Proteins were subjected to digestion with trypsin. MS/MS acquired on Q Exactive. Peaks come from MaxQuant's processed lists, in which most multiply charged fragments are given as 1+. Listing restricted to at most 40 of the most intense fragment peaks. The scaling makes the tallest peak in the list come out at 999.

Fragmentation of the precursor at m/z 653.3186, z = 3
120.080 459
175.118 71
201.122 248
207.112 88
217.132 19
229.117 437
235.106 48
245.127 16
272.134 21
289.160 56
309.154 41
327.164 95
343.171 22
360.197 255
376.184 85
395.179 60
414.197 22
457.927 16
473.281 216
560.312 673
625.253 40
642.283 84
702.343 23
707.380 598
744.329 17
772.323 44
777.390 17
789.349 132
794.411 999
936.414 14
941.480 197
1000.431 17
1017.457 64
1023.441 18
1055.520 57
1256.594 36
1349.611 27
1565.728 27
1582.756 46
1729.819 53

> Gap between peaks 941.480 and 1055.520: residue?
The difference is 114.040, which corresponds to asparagine (N), residue mass 114.043.

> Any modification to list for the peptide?
Modifications to report: none.

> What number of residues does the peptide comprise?
The peptide has 17 residues.

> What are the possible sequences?
VEFPTQSNNFSFSLANR
ID confidence: 99%
Alternatives: none close

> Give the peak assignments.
{"794.411": "y7", "560.312": "y5", "707.380": "y6", "120.080": "imm. F", "229.117": "b2", "360.197": "y3", "201.122": "a2", "473.281": "y4", "941.480": "y8", "327.164": "internal PTQ", "207.112": "internal FS-28", "376.184": "b3", "642.283": "internal PTQSNN", "175.118": "y1", "1017.457": "b9", "1055.520": "y9", "289.160": "y2", "1729.819": "y15", "235.106": "internal FS", "1582.756": "y14", "309.154": "internal PTQ-18", "1256.594": "y11", "1565.728": "y14-17", "702.343": "b6", "343.171": "y3-17", "414.197": "internal PTQS", "272.134": "y2-17", "217.132": "internal FP-28", "777.390": "y7-17", "1000.431": "b9-17", "245.127": "internal FP"}

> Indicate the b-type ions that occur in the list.
b2, b3, b6 and b9.